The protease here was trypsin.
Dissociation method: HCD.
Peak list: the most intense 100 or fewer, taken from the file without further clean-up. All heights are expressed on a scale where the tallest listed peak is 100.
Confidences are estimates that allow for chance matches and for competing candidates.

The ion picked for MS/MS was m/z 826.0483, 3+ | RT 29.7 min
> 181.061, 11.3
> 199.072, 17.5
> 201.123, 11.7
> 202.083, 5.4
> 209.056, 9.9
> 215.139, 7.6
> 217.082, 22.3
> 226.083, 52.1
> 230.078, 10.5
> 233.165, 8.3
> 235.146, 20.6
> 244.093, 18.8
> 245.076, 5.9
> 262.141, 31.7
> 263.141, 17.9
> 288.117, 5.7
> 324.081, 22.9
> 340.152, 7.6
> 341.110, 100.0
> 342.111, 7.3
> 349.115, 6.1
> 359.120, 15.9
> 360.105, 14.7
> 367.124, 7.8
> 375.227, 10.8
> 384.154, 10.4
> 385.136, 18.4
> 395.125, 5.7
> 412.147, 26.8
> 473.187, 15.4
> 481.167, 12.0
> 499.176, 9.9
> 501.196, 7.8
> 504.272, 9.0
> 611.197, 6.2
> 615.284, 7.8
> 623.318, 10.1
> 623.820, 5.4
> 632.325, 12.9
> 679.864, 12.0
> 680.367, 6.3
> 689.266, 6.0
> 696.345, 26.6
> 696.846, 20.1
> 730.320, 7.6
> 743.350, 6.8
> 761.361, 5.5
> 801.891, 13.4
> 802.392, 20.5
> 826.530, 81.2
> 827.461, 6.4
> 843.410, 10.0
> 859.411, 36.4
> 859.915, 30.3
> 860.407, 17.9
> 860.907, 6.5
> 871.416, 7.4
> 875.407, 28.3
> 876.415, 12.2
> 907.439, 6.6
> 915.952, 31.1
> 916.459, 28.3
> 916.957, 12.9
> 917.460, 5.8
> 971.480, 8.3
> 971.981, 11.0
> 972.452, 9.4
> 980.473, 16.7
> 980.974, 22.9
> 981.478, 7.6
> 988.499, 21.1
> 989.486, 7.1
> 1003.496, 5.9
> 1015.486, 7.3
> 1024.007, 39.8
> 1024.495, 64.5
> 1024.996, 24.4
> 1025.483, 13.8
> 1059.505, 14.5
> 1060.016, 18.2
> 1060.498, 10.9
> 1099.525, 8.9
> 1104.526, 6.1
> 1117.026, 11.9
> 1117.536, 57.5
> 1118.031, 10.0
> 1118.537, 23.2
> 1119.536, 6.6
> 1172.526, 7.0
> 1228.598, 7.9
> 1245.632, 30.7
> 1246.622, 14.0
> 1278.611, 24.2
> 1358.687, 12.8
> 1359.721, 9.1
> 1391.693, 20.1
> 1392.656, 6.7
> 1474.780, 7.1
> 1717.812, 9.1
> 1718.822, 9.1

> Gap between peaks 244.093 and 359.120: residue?
Between the peaks lies a gap of 115.027, matching aspartate (D), for which the residue mass is 115.027.

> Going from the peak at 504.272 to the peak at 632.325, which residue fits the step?
The distance between the peaks is 128.053, which fits the residue mass of glutamine (Q), 128.059.

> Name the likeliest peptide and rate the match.
ENDASEIDEDIKEINEQEIDK (confident)

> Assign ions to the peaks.
199.072 int. SE-H2O
202.083 int. ND-CO
217.082 int. SE
226.083 b2-H2O
230.078 int. ND
244.093 b2
245.076 int. DE
262.141 y2
288.117 int. ASE
341.110 b3-H2O
342.111 b3-H2O iso1
359.120 b3
360.105 int. DED
375.227 y3
412.147 b4-H2O
473.187 int. IDED
499.176 b5-H2O
501.196 int. NEQE
504.272 y4
623.318 y10²⁺
623.820 y10²⁺ iso1
632.325 y5
679.864 y11²⁺
680.367 y11²⁺ iso1
743.350 y6-H2O
761.361 y6
801.891 y13²⁺
802.392 y13²⁺ iso1
859.411 y14²⁺
859.915 y14²⁺ iso1
875.407 y7
876.415 y7 iso1
907.439 y15-NH3²⁺
915.952 y15²⁺
916.459 y15²⁺ iso1
916.957 y15²⁺ iso2
917.460 y15²⁺ iso3
971.480 y8-NH3
980.473 y16²⁺
980.974 y16²⁺ iso1
981.478 y16²⁺ iso2
988.499 y8
1015.486 y17-NH3²⁺
1024.007 y17²⁺
1059.505 y18²⁺
1060.016 y18²⁺ iso1
1099.525 y9-H2O
1117.026 y19²⁺
1117.536 y9
1118.537 y9 iso1
1119.536 y9 iso2
1228.598 y10-NH3
1245.632 y10
1717.812 y14
1718.822 y14 iso1